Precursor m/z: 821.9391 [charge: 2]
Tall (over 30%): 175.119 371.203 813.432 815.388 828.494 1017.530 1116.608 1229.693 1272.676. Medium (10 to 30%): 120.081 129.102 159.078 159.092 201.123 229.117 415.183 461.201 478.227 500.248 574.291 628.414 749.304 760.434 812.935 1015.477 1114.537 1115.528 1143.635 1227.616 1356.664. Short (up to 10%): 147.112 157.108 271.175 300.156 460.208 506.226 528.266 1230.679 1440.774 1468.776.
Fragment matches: 175.119 y1+; 628.414 y5+; 828.494 y7+; 1143.635 y10+; 1272.676 y11+; 371.203 b3+; 500.248 b4+; 815.388 b7+; 1015.477 b9+; 1114.537 b10+; 1227.616 b11+; 1468.776 b13+; 157.108 y1-H2O+; 271.175 y2-NH3+; 1440.774 a13+; 812.935 parent-H2O++; 813.432 parent-NH3++; 201.123 internal LS; 229.117 internal EV; 300.156 internal AEV; 415.183 internal DAEV
Ranking:
- RVN[+0.9840]ELSDAEVLQIR | firm, 99%
Modified residues: deamidation on N3 | Formula: C69H119N21O25 | Calculated monoisotopic mass: 1641.8686 Da | Matched intensity: 66% | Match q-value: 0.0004 | Source protein: Small ribosomal subunit protein uS13 (rpsM, A1B050) | Protein positions: 44-57 | Organism: Paracoccus denitrificans | Neutral mass: 1641.864 Da

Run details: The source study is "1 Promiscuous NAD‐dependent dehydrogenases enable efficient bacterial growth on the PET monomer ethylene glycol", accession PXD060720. Organism(s): Paracoccus denitrificans SD1. Sample details: material: cells. Protease used: trypsin. Acquired on Orbitrap Exploris 480 with HCD.